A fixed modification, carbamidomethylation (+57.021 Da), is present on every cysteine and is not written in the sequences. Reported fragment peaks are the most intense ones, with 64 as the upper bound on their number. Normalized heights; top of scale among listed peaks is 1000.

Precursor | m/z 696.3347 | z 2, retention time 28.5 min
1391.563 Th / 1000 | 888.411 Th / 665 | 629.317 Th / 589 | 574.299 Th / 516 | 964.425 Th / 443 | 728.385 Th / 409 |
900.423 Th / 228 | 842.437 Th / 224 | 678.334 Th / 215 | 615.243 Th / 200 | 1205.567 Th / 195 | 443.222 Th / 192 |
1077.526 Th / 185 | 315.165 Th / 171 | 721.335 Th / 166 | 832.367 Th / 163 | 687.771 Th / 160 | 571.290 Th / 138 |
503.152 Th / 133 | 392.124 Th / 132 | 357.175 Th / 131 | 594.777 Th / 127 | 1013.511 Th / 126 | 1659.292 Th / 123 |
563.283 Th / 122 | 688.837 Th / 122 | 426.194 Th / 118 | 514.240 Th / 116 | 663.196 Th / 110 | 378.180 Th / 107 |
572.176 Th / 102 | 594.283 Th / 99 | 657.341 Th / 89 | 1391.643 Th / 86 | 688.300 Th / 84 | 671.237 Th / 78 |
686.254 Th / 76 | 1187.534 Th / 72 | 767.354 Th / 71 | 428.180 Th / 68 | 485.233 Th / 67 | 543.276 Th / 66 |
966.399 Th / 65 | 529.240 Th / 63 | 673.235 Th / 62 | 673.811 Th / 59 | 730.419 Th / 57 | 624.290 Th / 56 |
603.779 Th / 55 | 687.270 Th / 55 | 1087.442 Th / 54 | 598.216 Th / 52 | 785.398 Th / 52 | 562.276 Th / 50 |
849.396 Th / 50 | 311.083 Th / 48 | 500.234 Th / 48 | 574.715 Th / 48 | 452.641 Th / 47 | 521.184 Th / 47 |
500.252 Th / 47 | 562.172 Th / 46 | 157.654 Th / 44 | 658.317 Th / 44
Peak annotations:
378.180 → y3
574.299 → y5
721.335 → y6
849.396 → y7
964.425 → y8
1205.567 → y10
315.165 → b3
543.276 → b5
657.341 → y6-CH4SO
785.398 → y7-CH4SO
832.367 → y7-NH3
900.423 → y8-CH4SO
1013.511 → y9-CH4SO
594.283 → y10-H2O^2
594.777 → y10-NH3^2
357.175 → internal QLD
485.233 → internal QLDQ
Suggested sequence: SVQLDQM[Oxidation]PVCAK (firm, 99%)
Mods: oxidation on M7 | Theoretical neutral mass: 1390.6585 Da | Precursor mass error: -2.6 ppm | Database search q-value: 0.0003

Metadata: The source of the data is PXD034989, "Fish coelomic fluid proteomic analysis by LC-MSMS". enzyme=trypsin. Measurements were performed with timsTOF Pro as the instrument.